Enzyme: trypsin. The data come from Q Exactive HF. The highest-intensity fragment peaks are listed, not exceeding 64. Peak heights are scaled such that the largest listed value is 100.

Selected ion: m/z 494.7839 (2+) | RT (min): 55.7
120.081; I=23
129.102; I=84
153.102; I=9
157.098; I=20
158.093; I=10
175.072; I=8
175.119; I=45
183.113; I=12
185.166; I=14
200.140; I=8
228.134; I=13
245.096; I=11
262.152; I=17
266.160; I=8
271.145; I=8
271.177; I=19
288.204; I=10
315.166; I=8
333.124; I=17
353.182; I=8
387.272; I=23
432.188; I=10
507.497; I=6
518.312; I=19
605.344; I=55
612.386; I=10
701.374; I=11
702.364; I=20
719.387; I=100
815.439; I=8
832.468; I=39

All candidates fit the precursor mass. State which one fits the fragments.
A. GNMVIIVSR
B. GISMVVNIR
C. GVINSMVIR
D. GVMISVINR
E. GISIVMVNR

(C)
The b and y ion matches total 2 for A, 3 for B, 9 for C, 3 for D and 1 for E.

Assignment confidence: 99%
Ion assignments: 129.102 = a2; 157.098 = b2; 158.093 = y1-NH3; 175.119 = y1; 200.140 = IN-CO internal; 228.134 = IN internal; 271.177 = y2-NH3; 288.204 = y2; 315.166 = INS internal; 333.124 = NSM internal; 387.272 = y3; 432.188 = NSMV internal; 518.312 = y4; 605.344 = y5; 701.374 = b7; 702.364 = y6-NH3; 719.387 = y6; 815.439 = y7-NH3; 832.468 = y7